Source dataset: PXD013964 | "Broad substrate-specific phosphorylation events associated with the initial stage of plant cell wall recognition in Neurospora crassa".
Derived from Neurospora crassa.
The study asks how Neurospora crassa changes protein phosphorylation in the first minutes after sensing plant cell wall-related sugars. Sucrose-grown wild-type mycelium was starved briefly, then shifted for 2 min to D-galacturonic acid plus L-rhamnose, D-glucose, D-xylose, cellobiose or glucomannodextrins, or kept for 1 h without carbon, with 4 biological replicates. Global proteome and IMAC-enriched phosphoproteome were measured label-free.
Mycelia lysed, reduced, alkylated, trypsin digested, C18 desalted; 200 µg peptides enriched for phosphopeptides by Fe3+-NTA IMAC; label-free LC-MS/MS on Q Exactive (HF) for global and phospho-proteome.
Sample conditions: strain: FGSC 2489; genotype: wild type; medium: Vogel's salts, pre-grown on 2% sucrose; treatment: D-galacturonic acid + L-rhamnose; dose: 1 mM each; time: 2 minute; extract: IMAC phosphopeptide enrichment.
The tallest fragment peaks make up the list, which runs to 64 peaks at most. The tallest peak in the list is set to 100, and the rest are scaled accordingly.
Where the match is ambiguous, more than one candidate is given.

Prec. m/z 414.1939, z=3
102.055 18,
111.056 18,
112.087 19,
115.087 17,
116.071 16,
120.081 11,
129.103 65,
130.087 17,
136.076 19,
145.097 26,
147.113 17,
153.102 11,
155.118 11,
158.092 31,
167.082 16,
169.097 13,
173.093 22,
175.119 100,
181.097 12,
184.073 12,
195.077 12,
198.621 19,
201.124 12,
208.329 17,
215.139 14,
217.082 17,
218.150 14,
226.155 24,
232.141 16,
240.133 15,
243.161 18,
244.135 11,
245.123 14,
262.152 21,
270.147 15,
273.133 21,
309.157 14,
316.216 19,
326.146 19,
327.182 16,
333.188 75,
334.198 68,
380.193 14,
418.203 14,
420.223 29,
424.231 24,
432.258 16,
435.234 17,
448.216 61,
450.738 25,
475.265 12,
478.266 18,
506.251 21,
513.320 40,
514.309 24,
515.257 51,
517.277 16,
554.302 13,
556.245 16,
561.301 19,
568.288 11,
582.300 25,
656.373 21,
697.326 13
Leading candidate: LERNS[+79.9663]LDASR
Est. probability: 0.99
Not ruled out: none close
Mods: phosphorylation on S5; Calculated monoisotopic mass: 1239.5609 Da; Intensity explained: 33%; Bond coverage: 5 of 9
Peak labels:
102.055: imm. E
112.087: imm. R-17
158.092: y1-17
175.119: y1
215.139: a2
245.123: y2-17
262.152: y2
333.188: y3
448.216: y4
450.738: y8-98(2+)
515.257: y9-98(2+)
561.301: y5
582.300: b5-98